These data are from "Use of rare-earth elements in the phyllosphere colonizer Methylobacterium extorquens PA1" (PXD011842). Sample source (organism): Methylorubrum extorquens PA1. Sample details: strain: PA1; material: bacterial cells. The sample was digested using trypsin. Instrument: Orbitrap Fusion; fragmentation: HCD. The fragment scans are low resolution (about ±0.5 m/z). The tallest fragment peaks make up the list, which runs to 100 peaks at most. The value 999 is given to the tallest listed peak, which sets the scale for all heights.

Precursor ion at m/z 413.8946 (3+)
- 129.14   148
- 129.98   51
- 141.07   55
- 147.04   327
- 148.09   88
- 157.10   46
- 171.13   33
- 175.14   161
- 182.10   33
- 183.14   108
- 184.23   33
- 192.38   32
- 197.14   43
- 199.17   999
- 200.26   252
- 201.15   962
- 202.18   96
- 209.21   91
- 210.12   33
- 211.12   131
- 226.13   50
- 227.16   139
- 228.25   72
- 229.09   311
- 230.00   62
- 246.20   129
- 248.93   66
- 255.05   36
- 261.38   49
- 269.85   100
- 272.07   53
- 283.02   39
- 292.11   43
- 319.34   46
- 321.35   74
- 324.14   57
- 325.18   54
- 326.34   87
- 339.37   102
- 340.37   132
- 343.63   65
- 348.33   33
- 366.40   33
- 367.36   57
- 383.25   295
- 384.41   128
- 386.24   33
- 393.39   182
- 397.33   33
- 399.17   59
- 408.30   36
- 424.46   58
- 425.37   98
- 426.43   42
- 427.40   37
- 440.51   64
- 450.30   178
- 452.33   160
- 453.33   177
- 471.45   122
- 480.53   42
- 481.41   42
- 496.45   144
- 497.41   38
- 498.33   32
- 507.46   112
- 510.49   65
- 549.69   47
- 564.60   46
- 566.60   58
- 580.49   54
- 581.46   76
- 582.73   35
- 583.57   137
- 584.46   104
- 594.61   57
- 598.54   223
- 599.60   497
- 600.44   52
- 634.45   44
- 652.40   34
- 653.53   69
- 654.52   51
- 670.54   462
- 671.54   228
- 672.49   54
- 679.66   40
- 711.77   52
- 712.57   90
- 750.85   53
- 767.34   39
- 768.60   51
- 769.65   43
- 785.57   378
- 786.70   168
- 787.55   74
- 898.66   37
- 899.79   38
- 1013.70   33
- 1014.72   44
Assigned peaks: 175.14 (y1 +R), 246.20 (y2 +A), 383.25 (y3 +H), 496.45 (y4 +L), 583.57 (y5 +S), 670.54 (y6 +S), 785.57 (y7 +D), 393.39 (y7²⁺), 898.66 (y8 +L), 1013.70 (y9 +D), 507.46 (y9²⁺), 227.16 (b2 +LL), 209.21 (b2-H2O), 199.17 (a2), 497.41 (y4 iso1), 671.54 (y6 iso1), 786.70 (y7 iso1)
Candidates, best first:
#1 LLDLDSSLHAR [99%]
Calculated monoisotopic mass: 1238.6619 Da
Share of listed intensity explained: 33%
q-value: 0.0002